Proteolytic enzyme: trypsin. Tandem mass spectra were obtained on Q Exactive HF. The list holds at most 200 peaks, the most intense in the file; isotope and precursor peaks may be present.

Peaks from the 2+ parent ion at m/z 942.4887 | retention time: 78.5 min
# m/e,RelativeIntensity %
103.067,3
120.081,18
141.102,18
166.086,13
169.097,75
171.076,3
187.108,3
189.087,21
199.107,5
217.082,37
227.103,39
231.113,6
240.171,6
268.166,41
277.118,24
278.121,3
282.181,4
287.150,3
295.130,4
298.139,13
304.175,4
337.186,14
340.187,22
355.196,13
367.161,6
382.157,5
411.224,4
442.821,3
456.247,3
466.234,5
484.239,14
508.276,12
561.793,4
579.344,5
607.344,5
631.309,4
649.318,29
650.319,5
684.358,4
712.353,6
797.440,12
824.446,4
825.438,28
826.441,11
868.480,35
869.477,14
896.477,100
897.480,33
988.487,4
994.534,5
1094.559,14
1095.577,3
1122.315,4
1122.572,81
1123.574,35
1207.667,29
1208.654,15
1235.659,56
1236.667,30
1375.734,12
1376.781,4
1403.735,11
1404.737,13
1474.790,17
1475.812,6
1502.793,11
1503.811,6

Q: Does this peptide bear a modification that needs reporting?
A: No, none.

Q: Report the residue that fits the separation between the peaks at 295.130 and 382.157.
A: Observed difference: 87.027. Matching residue: serine (S). Residue mass: 87.032.

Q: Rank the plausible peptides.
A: FRFNFLAPELPAVSEF
Posterior probability: 99%

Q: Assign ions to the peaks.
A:
166.086 → y1 +F
295.130 → y2 +E
382.157 → y3 +S
649.318 → y6 +PAV
988.487 → y9 +PEL
304.175 → b2 +FR
712.353 → b5 +FNF
825.438 → b6 +L
896.477 → b7 +A
1122.572 → b9 +PE
561.793 → b9++
1235.659 → b10 +L
1403.735 → b12 +PA
1502.793 → b13 +V
277.118 → y2-H2O
631.309 → y6-H2O
287.150 → b2-NH3
684.358 → a5
797.440 → a6
868.480 → a7
1207.667 → a10
141.102 → int. AP-CO
169.097 → int. AP
187.108 → int. VS
189.087 → int. SE-CO
199.107 → int. PE-CO
217.082 → int. SE
227.103 → int. PE
268.166 → int. PAV
282.181 → int. LAP
298.139 → int. APE
340.187 → int. PEL
355.196 → int. PAVS
411.224 → int. LAPE
484.239 → int. PAVSE
508.276 → int. PELPA
607.344 → int. PELPAV
120.081 → imm(F)
278.121 → y2-H2O isotope
650.319 → y6 isotope
826.441 → b6 isotope
869.477 → a7 isotope
897.480 → b7 isotope
1123.574 → b9 isotope
1236.667 → b10 isotope
1404.737 → b12 isotope

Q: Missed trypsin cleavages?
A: Yes, 1; the enzyme did not cut after R2.

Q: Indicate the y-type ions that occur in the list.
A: y1, y2, y3, y6 and y9.